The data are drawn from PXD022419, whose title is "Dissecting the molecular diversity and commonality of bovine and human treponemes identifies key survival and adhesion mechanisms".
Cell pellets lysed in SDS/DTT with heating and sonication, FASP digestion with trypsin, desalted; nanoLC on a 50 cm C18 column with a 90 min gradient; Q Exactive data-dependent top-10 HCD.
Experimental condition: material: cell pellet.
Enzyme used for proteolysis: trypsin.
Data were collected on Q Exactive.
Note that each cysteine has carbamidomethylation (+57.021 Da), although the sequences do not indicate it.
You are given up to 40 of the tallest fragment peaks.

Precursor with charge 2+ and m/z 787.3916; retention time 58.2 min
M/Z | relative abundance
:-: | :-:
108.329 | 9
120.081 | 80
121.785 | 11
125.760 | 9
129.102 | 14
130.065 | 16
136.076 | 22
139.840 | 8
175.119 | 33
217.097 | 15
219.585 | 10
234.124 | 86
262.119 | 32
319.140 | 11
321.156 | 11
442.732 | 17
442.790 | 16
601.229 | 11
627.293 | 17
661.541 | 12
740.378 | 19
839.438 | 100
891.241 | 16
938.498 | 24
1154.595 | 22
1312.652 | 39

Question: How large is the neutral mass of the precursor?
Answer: Result 1572.769 Da; calc: (m/z − 1.00728) × 2.

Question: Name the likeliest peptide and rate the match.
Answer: NFGTDTVVITGMYR
Assignment confidence: very strong

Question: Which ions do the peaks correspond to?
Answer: 120.081 is imm F, 136.076 is imm Y, 175.119 is y1, 234.124 is a2, 262.119 is b2, 319.140 is b3, 321.156 is y2-17, 627.293 is y5, 740.378 is y6, 839.438 is y7, 1154.595 is y10, 1312.652 is y12

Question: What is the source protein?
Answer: Xylose isomerase-like TIM barrel domain-containing protein (HMPREF9195_01725, A0AA87TEB3, Treponema medium), residues 158 to 171.

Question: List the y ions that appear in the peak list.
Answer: y1, y5, y6, y7, y10 and y12.